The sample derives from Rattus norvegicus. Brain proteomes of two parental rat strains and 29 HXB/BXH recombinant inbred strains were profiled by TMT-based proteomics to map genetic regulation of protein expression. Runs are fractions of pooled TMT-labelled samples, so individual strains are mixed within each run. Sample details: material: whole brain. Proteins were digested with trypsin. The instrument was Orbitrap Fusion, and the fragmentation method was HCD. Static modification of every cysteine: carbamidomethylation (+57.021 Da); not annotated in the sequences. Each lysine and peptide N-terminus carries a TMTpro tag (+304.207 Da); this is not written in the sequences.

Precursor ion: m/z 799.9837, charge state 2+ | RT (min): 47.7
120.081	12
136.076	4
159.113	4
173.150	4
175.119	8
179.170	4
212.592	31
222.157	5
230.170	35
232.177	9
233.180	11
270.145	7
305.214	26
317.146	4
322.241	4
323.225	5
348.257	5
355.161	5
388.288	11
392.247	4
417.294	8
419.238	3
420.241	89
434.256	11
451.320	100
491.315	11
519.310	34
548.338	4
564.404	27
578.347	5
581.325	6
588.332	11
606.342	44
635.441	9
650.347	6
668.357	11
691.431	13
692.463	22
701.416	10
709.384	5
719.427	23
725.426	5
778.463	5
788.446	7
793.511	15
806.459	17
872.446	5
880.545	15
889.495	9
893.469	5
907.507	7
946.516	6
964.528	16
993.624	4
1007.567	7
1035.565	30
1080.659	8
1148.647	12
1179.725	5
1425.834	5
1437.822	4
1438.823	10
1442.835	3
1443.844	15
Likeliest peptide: DVSLSTGAIK - 0.99
Modified residues: only the fixed ones | Explained intensity: 69% | Bond coverage: 9 of 9 | Source protein: Protein cordon-bleu (Cobl, D3ZUI5) | Residues: 596-605 | Species: Rattus norvegicus | Neutral mass: 1597.953 Da | Order not fixed by the main ion series: none
Labelled peaks: {"305.214": "tag ion", "317.146": "STGA internal", "392.247": "a1", "420.241": "b1", "451.320": "y1", "491.315": "a2", "519.310": "b2", "564.404": "y2", "578.347": "a3", "588.332": "b3-H2O", "606.342": "b3", "635.441": "y3", "691.431": "a4", "692.463": "y4", "701.416": "b4-H2O", "719.427": "b4", "778.463": "a5", "788.446": "b5-H2O", "793.511": "y5", "806.459": "b5", "880.545": "y6", "889.495": "b6-H2O", "907.507": "b6", "946.516": "b7-H2O", "964.528": "b7", "993.624": "y7", "1007.567": "a8", "1035.565": "b8", "1080.659": "y8", "1148.647": "b9", "1179.725": "y9"}